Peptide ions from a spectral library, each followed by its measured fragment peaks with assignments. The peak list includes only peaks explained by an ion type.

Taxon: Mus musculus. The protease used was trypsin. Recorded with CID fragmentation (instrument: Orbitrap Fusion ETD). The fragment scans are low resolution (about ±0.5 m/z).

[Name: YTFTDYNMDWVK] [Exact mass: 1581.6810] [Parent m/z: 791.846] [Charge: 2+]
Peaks
[1318.6, 999] "y10"
[783.3, 920] "prec-H2O 2+"
[1070.5, 821] "y8"
[1319.5, 796] "y10 13C"
[1171.5, 761] "y9"
[955.4, 709] "y7"
[659.8, 666] "y10 2+"
[547.2, 663] "y4"
[1071.5, 527] "y8 13C"
[432.2, 500] "y3"
[628.3, 460] "b5"
[394.1, 438] "b3-H2O"
[1436.5, 375] "b11"
[956.5, 342] "y7 13C"
[773.3, 342] "b6-H2O"
[1036.4, 300] "b8"
[678.3, 299] "y5"
[1437.6, 282] "b11 13C"
[265.1, 257] "b2"
[1151.4, 243] "b9"
[548.2, 213] "y4 13C"
[650.8, 208] "y10-H2O 2+"
[629.2, 193] "b5 13C"
ID confidence: firm